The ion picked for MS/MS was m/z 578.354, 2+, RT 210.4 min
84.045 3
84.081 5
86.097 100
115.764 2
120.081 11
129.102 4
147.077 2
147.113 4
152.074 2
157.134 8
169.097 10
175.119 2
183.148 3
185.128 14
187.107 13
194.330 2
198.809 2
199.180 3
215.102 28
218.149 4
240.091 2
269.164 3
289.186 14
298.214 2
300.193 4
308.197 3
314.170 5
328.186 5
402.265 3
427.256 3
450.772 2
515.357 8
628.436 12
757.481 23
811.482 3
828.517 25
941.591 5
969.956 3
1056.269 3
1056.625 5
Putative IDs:
1. VDIAEILLAAK	0.99
Chemical formula: C53H94N12O16
Intensity explained: 84%
Bonds covered: 10 of 10
Organism: Homo sapiens
Order not shown by the fragments: none
What each peak is: 147.11 y(1) | 218.15 y(2) | 289.19 y(3) | 402.27 y(4) | 515.36 y(5) | 628.44 y(6) | 757.48 y(7) | 828.52 y(8) | 941.59 y(9) | 1056.63 y(10) | 215.10 b(2) | 328.19 b(3) | 129.10 y(1)-18 | 811.48 y(8)-17 | 187.11 a(2) | 300.19 a(3) | 157.13 IA-28 internal | 185.13 IA internal | 298.21 LLA internal | 314.17 IAE internal | 427.26 IAEI internal | 84.05 E-18 immonium | 84.08 K-17 immonium | 86.10 L/I immonium

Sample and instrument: The sample was taken from Homo sapiens. Experimental condition: strain: K562; treatment: none (nuclear proteome); extract: nuclear extract, FASP digest; method: label-free, SAX fractionation; fraction: SAX pH 6. Fragmentation was done with HCD.